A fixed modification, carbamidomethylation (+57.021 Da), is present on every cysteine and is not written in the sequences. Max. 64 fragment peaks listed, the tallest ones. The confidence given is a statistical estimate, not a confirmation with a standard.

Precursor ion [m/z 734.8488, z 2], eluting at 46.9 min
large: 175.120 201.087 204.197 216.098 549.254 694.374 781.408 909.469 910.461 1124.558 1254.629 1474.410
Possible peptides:
  SGAEGGTGASPYSSIK [strong]
Modified residues: none
Chemical formula: C61H97N17O25
Precursor mass error: -0.8 ppm
Share of listed intensity explained: 65%
From protein: Glutamate synthase [NADPH] large chain (gltB, O67512)
Position in protein: 1039-1054
Organism: Aquifex aeolicus
Precursor neutral mass: 1467.683 Da
Peptide ends: one end was not made by the enzyme
Fragment ions: 201.087 int(AE), 216.098 b3, 694.374 y6, 781.408 y7, 909.469 y9, 1124.558 y12

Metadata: Taxonomy: Aquifex aeolicus. Cells lysed, total soluble and membrane proteins solubilised in 5% SDS, trypsin digested on S-Trap micro columns; nano-LC C18 (EASY-spray) on Q Exactive Plus, top-10 data-dependent acquisition, Proteome Discoverer/Sequest search. The enzyme used for digestion was trypsin. Fragmentation = HCD.